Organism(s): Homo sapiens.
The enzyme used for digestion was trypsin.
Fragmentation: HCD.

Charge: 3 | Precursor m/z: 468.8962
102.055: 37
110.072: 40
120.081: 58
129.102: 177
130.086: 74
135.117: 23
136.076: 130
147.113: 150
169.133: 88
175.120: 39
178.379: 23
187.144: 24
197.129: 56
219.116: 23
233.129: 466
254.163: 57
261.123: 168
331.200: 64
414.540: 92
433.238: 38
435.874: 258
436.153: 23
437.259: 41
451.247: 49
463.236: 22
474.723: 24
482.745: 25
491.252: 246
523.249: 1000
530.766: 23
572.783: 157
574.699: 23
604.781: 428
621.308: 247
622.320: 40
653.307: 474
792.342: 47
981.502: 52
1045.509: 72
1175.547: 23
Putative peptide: VPYPRPGM[Oxidation]C[Carbamidomethyl]PSK
ID confidence: confident, 99%
Runners-up: none in contention
Chemical formula: C61H97N17O17S2
Monoisotopic mass: 1403.6690 Da
Mass error: -1.6 ppm
Explained intensity: 85%
Bond coverage: 7 of 11
From protein: Semaphorin-3B (SEMA3B, Q13214)
Taxon: Homo sapiens
Neutral mass: 1403.667 Da
Stretches of unproven order: P6-C9, P10-S11
Labelled peaks:
102.055: 37 [?]
110.072: 40 [?]
120.081: 58 [?]
129.102: 177 [y1-H2O]
130.086: 74 [y1-NH3]
135.117: 23 [?]
136.076: 130 [imm(Y)]
147.113: 150 [y1]
169.133: 88 [a2]
175.120: 39 [?]
178.379: 23 [?]
187.144: 24 [?]
197.129: 56 [b2]
219.116: 23 [?]
233.129: 466 [int PY-CO]
254.163: 57 [int PR]
261.123: 168 [int PY]
331.200: 64 [y3]
414.540: 92 [?]
433.238: 38 [?]
435.874: 258 [y11³⁺]
436.153: 23 [?]
437.259: 41 [?]
451.247: 49 [?]
463.236: 22 [?]
474.723: 24 [y8²⁺]
482.745: 25 [?]
491.252: 246 [y9-CH4SO²⁺]
523.249: 1000 [y9²⁺]
530.766: 23 [?]
572.783: 157 [y10-CH4SO²⁺]
574.699: 23 [?]
604.781: 428 [y10²⁺]
621.308: 247 [y11-CH4SO²⁺]
622.320: 40 [?]
653.307: 474 [y11²⁺]
792.342: 47 [y7]
981.502: 52 [?]
1045.509: 72 [?]
1175.547: 23 [?]